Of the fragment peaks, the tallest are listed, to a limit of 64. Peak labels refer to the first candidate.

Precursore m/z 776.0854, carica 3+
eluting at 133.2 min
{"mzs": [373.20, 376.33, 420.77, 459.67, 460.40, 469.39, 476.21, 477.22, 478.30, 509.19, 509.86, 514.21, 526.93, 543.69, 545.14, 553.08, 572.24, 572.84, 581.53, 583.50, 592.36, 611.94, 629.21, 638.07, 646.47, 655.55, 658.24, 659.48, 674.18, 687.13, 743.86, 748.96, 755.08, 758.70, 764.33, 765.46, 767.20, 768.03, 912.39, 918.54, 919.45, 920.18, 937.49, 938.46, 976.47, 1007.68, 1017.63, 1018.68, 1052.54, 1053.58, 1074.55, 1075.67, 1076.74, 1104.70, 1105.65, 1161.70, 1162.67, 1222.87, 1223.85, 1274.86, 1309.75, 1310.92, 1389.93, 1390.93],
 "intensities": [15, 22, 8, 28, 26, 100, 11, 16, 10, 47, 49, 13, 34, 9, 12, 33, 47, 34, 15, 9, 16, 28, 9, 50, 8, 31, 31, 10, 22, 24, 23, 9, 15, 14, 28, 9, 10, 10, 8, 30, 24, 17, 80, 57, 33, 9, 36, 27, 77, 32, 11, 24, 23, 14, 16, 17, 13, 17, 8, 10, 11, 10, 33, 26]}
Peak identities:
469.39,y6(2+)
937.49,y6
1052.54,y7
938.46,y6+i
638.07,b11(2+)
572.24,b10-H2O(2+)
1017.63,b8
526.93,y7(2+)
553.08,b9(2+)
976.47,b17(2+)
1053.58,y7+i
658.24,b5
655.55,y10(2+)
918.54,b7
611.94,y9(2+)
1018.68,b8+i
743.86,b13(2+)
376.33,y1
1161.70,b10
477.22,y2
592.36,y3
581.53,b10(2+)
1104.70,b9
1162.67,b10+i
1309.75,y10
1310.92,y10+i
1274.86,b11
583.50,y8(2+)
420.77,y5(2+)
646.47,y10-H2O(2+)
Interpretation: [TMT6plex]-SGVANLFVSGLDPTM[Oxidation]DTK[TMT6plex] (99%)
Molecular formula: C96[13C]8H170N22[15N]2O33S
Monoisotopic mass: 2325.2292 Da
Precursor mass error: +2.2 ppm
Share of listed intensity explained: 59%
Backbone bonds with an ion: 11 of 17
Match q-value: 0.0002
From protein: Polyadenylate-binding protein (PAPYR_3454, A0ABQ8UML7)
Organism: Paratrimastix pyriformis
Measured neutral mass: 2325.234 Da

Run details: Source organism: Paratrimastix pyriformis. The sample: material: cells; tmt channels: differential centrifugation subcellular fractions (LOPIT). The enzyme used for digestion was trypsin. Instrument: Orbitrap Fusion, CID. Fragment tolerance: 0.5 m/z.